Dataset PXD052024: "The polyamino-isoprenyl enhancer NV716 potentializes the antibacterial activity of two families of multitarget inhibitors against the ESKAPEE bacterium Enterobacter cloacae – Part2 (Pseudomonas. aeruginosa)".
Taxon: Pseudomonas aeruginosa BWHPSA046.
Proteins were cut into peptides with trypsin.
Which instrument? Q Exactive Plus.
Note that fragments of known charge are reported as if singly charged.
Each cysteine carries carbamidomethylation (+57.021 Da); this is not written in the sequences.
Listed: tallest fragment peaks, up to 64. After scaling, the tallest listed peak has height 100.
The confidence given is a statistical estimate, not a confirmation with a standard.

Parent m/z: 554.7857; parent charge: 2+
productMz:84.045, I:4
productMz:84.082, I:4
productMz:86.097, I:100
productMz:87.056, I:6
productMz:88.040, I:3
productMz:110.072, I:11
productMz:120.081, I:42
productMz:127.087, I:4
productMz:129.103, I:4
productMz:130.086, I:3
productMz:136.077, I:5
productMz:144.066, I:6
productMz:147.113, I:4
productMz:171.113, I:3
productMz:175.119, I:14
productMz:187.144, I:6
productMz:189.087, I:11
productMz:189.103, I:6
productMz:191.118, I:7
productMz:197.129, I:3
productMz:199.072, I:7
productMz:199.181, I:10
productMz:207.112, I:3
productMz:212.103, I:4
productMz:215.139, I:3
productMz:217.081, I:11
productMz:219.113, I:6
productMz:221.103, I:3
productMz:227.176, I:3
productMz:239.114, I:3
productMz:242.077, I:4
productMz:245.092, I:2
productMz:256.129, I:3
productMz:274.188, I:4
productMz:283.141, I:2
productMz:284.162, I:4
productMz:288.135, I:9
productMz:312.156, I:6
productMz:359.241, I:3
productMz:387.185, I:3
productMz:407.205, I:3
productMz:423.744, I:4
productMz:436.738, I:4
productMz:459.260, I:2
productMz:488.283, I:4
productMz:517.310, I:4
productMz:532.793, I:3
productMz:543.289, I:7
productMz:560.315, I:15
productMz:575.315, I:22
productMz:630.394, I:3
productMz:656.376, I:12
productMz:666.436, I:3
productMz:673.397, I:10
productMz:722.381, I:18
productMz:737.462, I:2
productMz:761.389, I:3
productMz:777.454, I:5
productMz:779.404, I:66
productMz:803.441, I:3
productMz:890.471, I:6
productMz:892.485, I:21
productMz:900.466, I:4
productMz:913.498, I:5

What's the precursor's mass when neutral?
From (m/z − 1.00728) × 2 we get 1107.557 Da.

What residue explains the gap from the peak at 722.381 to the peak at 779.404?
The observed gap, 57.023, agrees with the residue mass of glycine (G), 57.021.

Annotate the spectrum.
m/z 86.097: immonium L/I
m/z 779.404: y7
m/z 120.081: immonium F
m/z 575.315: y5
m/z 892.485: y8
m/z 722.381: y6
m/z 175.119: y1
m/z 217.081: b2
m/z 189.087: a2
m/z 199.072: b2-H2O
m/z 312.156: b3-H2O
m/z 187.144: internal-TL-CO
m/z 84.045: immonium E-H2O
m/z 488.283: y4
m/z 88.040: a1
m/z 197.129: internal-TL-H2O
m/z 359.241: y3
m/z 171.113: internal-LG
m/z 387.185: b4
m/z 215.139: internal-TL
m/z 761.389: y7-H2O

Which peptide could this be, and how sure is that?
DTLGFSEALR
ID confidence: near certain, 99%

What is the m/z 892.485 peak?
The peak at m/z 892.485 is y8: the last 8 residues (LGFSEALR), charge 1+.

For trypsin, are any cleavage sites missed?
None were missed.

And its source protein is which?
Type IV pilus retractation ATPase PilT (pilT, P24559), residues 181 to 190.